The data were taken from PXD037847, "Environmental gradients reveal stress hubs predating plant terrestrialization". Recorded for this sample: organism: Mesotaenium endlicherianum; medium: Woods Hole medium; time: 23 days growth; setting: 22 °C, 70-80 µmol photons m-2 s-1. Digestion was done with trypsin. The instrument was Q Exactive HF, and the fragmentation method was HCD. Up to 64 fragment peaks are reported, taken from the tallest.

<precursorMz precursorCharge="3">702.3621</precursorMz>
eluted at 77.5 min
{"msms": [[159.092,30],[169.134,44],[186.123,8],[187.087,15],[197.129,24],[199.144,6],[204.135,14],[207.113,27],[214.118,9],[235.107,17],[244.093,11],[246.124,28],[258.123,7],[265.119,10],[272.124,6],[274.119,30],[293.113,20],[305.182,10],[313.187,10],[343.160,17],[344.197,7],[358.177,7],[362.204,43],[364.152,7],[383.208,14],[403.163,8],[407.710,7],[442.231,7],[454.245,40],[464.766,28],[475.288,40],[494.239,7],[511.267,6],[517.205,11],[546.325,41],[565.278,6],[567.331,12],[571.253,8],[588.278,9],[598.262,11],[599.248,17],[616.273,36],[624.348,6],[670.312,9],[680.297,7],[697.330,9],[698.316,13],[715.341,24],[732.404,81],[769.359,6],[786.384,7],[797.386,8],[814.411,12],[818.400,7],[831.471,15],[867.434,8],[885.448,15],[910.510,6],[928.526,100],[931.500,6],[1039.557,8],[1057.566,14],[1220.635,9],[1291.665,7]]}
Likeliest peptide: DWTNVVVAYEPVWAIGTGK
Assignment confidence: confident
Modifications: none; Elemental formula: C99H145N23O28; Monoisotopic mass: 2104.0629 Da; Cleavages seen: 15 of 18; Precursor neutral mass: 2104.064 Da; Order taken from the database: D1-T3, G18-K19
Assigned peaks: 204.135 y2 | 305.182 y3 | 362.204 y4 | 475.288 y5 | 546.325 y6 | 732.404 y7 | 831.471 y8 | 928.526 y9 | 464.766 y9^2 | 1057.566 y10 | 1220.635 y11 | 1291.665 y12 | 403.163 b3 | 517.205 b4 | 616.273 b5 | 715.341 b6 | 814.411 b7 | 885.448 b8 | 186.123 y2-H2O | 344.197 y4-H2O | 910.510 y9-H2O | 1039.557 y10-H2O | 598.262 b5-H2O | 599.248 b5-NH3 | 697.330 b6-H2O | 698.316 b6-NH3 | 797.386 b7-NH3 | 867.434 b8-H2O | 274.119 a2 | 588.278 a5 | 169.134 int. PV-CO | 197.129 int. PV | 199.144 int. VV | 207.113 int. AY-CO | 214.118 int. NV | 235.107 int. AY | 258.123 int. WA | 265.119 int. YE-CO | 293.113 int. YE | 313.187 int. NVV | 364.152 int. AYE | 383.208 int. PVW | 454.245 int. PVWA | 567.331 int. PVWAI | 624.348 int. PVWAIG | 159.092 imm(W)